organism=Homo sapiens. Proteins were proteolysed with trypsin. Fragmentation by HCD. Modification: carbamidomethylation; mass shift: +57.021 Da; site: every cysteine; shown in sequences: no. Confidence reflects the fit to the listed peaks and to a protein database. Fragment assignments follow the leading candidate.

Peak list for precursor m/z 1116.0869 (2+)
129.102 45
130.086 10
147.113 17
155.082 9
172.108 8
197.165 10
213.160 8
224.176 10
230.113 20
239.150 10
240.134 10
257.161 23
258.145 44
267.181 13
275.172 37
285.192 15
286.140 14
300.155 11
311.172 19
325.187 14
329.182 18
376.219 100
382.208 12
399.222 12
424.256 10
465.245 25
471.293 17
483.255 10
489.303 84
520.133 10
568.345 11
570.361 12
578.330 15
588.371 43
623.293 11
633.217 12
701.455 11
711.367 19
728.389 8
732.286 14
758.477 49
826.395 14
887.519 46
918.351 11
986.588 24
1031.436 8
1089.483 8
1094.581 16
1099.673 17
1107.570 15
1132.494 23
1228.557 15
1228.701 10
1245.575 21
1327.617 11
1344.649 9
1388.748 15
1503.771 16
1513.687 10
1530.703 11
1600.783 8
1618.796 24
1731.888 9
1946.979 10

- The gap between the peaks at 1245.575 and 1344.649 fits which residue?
  The distance between the peaks is 99.074, which fits the residue mass of valine (V), 99.068.

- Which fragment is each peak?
  y1 +K 147.113; y2 +Q 275.172; y3 +T 376.219; y4 +L 489.303; y5 +V 588.371; y6 +L 701.455; y7 +G 758.477; y8 +E 887.519; y9 +V 986.588; y10 +L 1099.673; y12 +CE 1388.748; y13 +D 1503.771; y14 +D 1618.796; y15 +I 1731.888; y18 +GGT 1946.979; b1 +(carb)-K 172.108; b2 +L 285.192; b7 728.389; b10 +DCE 1132.494; b11 +L 1245.575; b11++ 623.293; b12 +V 1344.649; b14 +EG 1530.703; y1-H2O 129.102; y1-NH3 130.086; y2-H2O 257.161; y2-NH3 258.145; y4-H2O 471.293; y5-H2O 570.361; y14-H2O 1600.783; b2-H2O 267.181; b3-NH3 325.187; b4-NH3 382.208; b5-NH3 483.255; b7-NH3 711.367; b8-NH3 826.395; b11-NH3 1228.557; b12-NH3 1327.617; b14-NH3 1513.687; parent-NH3++ 1107.570; int. LV 213.160; int. TQ 230.113; int. VEG 286.140; int. EGL 300.155; int. LGGT 329.182; int. LVEG 399.222; int. DDCE 520.133

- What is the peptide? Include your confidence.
  (carb)-KLGGTIDDCELVEGLVLTQK (very strong)

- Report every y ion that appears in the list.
  y1, y2, y3, y4, y5, y6, y7, y8, y9, y10, y12, y13, y14, y15 and y18.